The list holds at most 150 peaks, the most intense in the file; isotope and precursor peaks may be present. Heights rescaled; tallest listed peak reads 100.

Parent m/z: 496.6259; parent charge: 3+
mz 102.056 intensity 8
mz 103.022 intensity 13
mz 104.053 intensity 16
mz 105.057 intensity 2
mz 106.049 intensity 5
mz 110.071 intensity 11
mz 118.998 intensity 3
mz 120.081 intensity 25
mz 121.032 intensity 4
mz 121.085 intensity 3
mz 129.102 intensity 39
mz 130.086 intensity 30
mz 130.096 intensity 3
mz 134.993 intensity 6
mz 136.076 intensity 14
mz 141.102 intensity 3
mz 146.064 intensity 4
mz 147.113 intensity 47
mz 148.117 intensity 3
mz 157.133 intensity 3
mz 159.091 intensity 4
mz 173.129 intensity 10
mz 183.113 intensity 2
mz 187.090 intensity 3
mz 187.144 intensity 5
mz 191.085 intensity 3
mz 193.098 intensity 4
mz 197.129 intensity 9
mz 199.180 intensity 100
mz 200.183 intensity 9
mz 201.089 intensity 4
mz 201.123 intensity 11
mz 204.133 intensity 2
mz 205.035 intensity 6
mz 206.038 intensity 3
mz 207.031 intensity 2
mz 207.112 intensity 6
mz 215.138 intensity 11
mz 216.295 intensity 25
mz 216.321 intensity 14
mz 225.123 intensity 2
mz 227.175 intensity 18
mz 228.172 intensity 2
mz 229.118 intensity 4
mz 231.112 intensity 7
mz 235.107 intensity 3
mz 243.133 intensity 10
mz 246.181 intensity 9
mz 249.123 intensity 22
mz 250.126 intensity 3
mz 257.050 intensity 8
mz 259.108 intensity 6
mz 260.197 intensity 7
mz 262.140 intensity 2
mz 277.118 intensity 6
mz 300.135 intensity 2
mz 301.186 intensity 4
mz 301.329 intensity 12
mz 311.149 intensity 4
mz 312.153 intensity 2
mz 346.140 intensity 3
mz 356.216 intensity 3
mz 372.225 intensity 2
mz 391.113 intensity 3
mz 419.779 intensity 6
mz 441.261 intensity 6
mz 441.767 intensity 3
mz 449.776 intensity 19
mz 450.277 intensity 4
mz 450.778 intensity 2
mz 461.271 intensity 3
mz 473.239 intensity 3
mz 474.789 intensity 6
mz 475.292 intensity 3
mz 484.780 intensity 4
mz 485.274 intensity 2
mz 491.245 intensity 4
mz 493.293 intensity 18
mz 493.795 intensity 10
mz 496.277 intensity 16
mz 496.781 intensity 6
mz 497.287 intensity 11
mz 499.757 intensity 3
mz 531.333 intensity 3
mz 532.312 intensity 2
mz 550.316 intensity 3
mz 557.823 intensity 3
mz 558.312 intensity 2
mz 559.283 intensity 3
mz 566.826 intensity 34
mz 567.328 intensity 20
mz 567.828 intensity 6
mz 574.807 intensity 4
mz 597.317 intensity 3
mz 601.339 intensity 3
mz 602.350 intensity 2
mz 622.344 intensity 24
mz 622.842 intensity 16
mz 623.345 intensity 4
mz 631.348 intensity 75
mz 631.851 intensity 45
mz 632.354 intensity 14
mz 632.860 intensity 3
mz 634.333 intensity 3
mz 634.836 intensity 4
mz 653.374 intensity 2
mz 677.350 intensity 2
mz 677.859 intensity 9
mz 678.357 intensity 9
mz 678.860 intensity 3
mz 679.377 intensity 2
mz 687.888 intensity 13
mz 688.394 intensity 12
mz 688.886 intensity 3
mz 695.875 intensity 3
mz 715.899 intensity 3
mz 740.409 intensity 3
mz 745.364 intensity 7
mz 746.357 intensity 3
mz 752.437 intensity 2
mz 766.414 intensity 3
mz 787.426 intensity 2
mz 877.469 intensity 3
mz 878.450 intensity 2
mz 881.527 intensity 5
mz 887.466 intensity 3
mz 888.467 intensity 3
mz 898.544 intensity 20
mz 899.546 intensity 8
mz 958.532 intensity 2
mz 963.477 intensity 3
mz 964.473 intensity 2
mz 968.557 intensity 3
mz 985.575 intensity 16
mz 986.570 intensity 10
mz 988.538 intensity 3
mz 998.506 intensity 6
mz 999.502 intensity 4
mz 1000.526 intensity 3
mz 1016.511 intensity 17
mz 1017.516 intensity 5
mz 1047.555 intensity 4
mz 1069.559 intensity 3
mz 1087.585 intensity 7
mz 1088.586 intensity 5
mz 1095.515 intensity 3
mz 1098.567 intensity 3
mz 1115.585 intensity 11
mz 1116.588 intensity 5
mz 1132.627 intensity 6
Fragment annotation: y1 (147.11), y2 (246.18), y4 (461.27), y5 (532.31), y8 (898.54), y8^2+ (449.78), y9 (985.58), y9^2+ (493.29), y10^2+ (566.83), y11^2+ (631.35), y12^2+ (687.89), b2 (227.18), b3 (356.22), y1-18 (129.10), y1-17 (130.09), y2-18 (228.17), y8-17 (881.53), y8-17^2+ (441.26), y9-17 (968.56), y9-17^2+ (484.78), y10-18^2+ (557.82), y10-17^2+ (558.31), y11-18^2+ (622.34), y12-17^2+ (679.38), b4-18 (485.27), a2 (199.18), int FS-28 (207.11), int IE-28 (215.14), int IE-18 (225.12), int FS (235.11), int IE (243.13), int EF-28 (249.12), int EF-18 (259.11), int EF (277.12), int PLRATN (653.37), imm(E) (102.06), imm(F) (120.08), imm(F) iso1 (121.09), y1 iso1 (148.12), a2 iso1 (200.18), int EF-28 iso1 (250.13), y8-17^2+ iso1 (441.77), y8^2+ iso1 (450.28), y8^2+ iso2 (450.78), y9^2+ iso1 (493.80), y10^2+ iso1 (567.33), y10^2+ iso2 (567.83), y11-18^2+ iso1 (622.84), y11-18^2+ iso2 (623.35), y11^2+ iso1 (631.85), y11^2+ iso2 (632.35), y11^2+ iso3 (632.86), y12^2+ iso1 (688.39), y8 iso1 (899.55), y9 iso1 (986.57)
Peptide call: LIEFSPLRATNVK
Confidence: very high, 99%
Theoretical neutral mass: 1486.8508 Da
Organism: Mus musculus
Order not fixed by the main ion series: P6-R8, T10-N11

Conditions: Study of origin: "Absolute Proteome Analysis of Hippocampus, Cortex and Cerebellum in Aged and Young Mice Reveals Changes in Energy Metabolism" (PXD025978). Origin (species): Mus musculus. Sample conditions: strain: C57BL/10J; extract: SDS lysate, MED FASP LysC and trypsin digest. The protease used was trypsin. The instrument was Q Exactive HF, and the fragmentation method was HCD.